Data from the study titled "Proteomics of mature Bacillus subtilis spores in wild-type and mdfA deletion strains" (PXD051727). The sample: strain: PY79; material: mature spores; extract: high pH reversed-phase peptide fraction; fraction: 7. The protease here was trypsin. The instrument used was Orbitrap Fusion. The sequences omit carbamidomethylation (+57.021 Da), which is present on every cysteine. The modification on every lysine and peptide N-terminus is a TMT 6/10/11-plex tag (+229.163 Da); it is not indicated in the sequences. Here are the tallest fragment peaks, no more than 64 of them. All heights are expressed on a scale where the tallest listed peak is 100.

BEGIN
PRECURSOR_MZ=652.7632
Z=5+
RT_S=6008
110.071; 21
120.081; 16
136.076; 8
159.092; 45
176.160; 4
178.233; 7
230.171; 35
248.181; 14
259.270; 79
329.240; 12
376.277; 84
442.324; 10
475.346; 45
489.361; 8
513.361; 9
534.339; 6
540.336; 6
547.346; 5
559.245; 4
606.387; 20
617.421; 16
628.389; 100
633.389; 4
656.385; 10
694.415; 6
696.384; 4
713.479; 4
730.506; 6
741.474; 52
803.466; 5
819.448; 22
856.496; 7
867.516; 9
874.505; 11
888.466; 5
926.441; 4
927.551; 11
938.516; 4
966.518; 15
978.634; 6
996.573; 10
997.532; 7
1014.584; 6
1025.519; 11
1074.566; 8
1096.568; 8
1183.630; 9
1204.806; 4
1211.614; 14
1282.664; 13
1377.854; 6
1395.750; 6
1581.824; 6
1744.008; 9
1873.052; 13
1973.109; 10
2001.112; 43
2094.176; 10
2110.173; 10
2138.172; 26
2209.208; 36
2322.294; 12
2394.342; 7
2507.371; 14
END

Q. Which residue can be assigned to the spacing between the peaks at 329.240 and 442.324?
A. Delta = 113.084; match: leucine or isoleucine (L/I) (residue mass 113.084).

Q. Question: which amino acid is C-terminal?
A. Lysine, i.e. K.

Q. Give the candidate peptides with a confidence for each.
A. VLADLWSVASKDEQHAIANM(ox)MVK
Confidence in the match: very strong

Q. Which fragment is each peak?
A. 110.071 is H immonium; 159.092 is W immonium; 230.171 is whole tag; 329.240 is b1; 376.277 is y1; 442.324 is b2; 475.346 is y2; 513.361 is b3; 606.387 is y3; 628.389 is b4; 713.479 is a5; 741.474 is b5; 803.466 is y5-CH4SO; 874.505 is y6-CH4SO; 927.551 is b6; 996.573 is b7-H2O; 1014.584 is b7; 1744.008 is b12; 1873.052 is b13; 1973.109 is a14; 2001.112 is b14; 2110.173 is a15; 2138.172 is b15; 2209.208 is b16; 2322.294 is b17; 2507.371 is b19